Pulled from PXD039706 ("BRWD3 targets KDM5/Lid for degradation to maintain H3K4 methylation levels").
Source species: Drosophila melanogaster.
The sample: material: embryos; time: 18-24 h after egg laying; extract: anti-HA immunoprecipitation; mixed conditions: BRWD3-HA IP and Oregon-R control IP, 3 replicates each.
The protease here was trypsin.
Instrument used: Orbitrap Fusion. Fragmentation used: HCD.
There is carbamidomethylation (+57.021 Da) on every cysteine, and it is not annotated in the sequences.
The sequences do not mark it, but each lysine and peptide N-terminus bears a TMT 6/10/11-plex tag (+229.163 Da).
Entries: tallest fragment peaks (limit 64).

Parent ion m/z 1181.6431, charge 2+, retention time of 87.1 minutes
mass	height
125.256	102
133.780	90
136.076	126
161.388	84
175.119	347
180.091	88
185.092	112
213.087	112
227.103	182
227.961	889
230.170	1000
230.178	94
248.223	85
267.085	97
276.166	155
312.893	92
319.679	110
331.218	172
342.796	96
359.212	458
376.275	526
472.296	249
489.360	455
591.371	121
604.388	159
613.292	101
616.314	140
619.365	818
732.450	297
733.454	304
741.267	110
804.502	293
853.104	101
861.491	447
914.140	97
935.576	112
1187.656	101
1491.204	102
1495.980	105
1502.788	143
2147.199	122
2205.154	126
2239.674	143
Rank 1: ELFIEPEVADADSIDLK (99%)
PTMs: only the fixed ones; Elemental formula: C101[13C]8H174N20[15N]2O35; Precursor error: -0.2 ppm; Explained intensity: 54%; Cleavages seen: 9 of 16; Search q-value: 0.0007; Protein: Flap endonuclease 1 (Fen1, Q7K7A9); Residues: 281-297; Organism: Drosophila melanogaster
Fragment assignments:
227.103  int. EP
230.170  intact tag
331.218  a1
359.212  b1
376.275  y1
472.296  b2
489.360  y2
591.371  a3
604.388  y3
619.365  b3
732.450  b4
804.502  y5
861.491  b5